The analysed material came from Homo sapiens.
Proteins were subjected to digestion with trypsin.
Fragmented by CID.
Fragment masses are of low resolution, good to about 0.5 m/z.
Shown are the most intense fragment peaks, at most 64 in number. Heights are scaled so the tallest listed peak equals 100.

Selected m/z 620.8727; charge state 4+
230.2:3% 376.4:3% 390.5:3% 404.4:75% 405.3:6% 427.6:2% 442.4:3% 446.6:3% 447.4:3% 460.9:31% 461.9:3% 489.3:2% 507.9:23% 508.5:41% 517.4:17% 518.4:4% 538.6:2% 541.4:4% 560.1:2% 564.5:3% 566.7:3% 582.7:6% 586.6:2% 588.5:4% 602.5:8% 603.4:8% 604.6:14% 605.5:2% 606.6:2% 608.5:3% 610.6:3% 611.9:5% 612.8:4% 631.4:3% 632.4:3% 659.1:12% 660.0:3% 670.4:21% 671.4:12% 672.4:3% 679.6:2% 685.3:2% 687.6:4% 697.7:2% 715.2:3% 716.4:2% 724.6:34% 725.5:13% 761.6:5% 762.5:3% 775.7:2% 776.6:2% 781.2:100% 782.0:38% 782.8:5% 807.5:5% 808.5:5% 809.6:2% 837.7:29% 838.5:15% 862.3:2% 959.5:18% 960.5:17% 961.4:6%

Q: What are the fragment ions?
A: 631.4 [y5] | 862.3 [y7 +AC[+57.0215]] | 959.5 [y8 +P] | 659.1 [y9^2 +K[+229.1629]] | 724.6 [y10^2 +M] | 781.2 [y11^2 +I] | 837.7 [y12^2 +I] | 604.6 [y13^3 +H] | 442.4 [b2 +[+229.1629]-IV] | 541.4 [b3 +V] | 670.4 [b4 +E] | 807.5 [b5 +H] | 404.4 [b5^2] | 460.9 [b6^2 +I] | 761.6 [b9^2 +IMK[+229.1629]] | 517.4 [b7^2 or y4-NH3] | 671.4 [b4 iso1]

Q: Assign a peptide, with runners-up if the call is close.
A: [+229.1629]-IVVEHIIMK[+229.1629]PAC[+57.0215]PLFVR (almost certain, 99%)

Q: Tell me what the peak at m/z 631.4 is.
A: The m/z 631.4 peak is y5, meaning the last 5 residues (PLFVR), charge 1+.

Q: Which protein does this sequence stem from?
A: Transmembrane protein 33 (TMEM33, P57088), residues 213 to 229.

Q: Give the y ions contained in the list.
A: y5, y7, y8, y9, y10, y11, y12 and y13.

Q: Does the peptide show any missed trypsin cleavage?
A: None.